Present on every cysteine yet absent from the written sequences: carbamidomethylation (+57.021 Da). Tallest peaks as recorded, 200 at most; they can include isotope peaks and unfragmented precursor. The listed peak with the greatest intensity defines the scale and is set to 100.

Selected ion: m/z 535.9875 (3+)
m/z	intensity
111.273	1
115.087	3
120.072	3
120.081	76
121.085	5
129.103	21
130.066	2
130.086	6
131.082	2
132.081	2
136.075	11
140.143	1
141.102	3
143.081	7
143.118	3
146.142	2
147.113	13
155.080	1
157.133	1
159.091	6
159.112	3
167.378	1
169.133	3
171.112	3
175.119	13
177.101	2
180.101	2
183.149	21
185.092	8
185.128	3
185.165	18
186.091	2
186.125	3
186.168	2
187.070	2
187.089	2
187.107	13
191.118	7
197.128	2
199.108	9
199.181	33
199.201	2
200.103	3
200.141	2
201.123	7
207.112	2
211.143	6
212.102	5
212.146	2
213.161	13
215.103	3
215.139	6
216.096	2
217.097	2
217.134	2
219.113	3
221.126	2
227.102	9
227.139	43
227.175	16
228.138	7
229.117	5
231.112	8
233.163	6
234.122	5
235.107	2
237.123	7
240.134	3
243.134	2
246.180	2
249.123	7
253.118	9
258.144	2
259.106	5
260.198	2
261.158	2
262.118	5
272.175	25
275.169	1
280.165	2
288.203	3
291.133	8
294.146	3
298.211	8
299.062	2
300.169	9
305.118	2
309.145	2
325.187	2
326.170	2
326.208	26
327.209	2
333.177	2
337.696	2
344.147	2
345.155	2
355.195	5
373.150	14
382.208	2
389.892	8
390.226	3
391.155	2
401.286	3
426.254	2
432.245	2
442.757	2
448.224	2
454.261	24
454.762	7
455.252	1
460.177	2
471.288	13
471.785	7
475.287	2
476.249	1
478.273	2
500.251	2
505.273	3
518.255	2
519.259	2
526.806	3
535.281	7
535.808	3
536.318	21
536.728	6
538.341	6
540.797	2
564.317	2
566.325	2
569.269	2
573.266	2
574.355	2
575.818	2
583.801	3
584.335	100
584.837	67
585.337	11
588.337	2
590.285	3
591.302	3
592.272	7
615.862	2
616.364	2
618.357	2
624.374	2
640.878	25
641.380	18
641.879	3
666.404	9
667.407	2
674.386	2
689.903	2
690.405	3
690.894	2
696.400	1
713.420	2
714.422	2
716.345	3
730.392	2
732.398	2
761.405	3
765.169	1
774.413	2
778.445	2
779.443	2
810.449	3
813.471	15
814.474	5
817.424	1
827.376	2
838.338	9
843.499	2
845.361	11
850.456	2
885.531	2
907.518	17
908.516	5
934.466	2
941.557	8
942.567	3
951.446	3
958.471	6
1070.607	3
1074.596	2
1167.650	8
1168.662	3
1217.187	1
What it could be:
1. (+42.01)-ALVIPEKFQHILR - high, 99%
Precursor error: +0.3 ppm; Backbone bonds with an ion: 11 of 12; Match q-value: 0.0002; From protein: Small ribosomal subunit protein uS13 (PSYICH_LOCUS554, A0A9P0CGF3); Position in protein: 2-14
Peak annotations: 120.08 (immonium F), 121.09 (immonium F iso1), 175.12 (y1), 183.15 (internal IP-CO), 185.17 (internal LV-CO), 186.17 (internal LV-CO iso1), 199.11 (internal PE-CO), 199.18 (internal IL-CO), 211.14 (internal IP), 212.15 (internal IP iso1), 213.16 (internal LV), 227.10 (internal PE), 227.14 (b2), 227.18 (internal IL), 240.13 (internal EK-H2O), 258.14 (internal EK), 288.20 (y2), 298.21 (a3), 326.21 (b3), 327.21 (b3 iso1), 355.20 (internal PEK), 401.29 (y3), 471.29 (y7 2+), 526.81 (y8-H2O 2+), 538.34 (y4), 575.82 (y9-NH3 2+), 584.34 (y9 2+), 584.84 (y9 2+ iso1), 585.34 (y9 2+ iso2), 640.88 (y10 2+), 641.38 (y10 2+ iso1), 641.88 (y10 2+ iso2), 666.40 (y5), 667.41 (y5 iso1), 690.41 (y11 2+), 813.47 (y6), 814.47 (y6 iso1), 941.56 (y7), 942.57 (y7 iso1), 1070.61 (y8), 1167.65 (y9), 1168.66 (y9 iso1)

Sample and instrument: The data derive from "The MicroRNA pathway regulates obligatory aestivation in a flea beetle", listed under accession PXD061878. The sample originates from Psylliodes chrysocephalus. Recorded for this sample: material: whole body, adult females (pool of 4). The protease used was trypsin. Fragmentation: HCD; instrument: Q Exactive.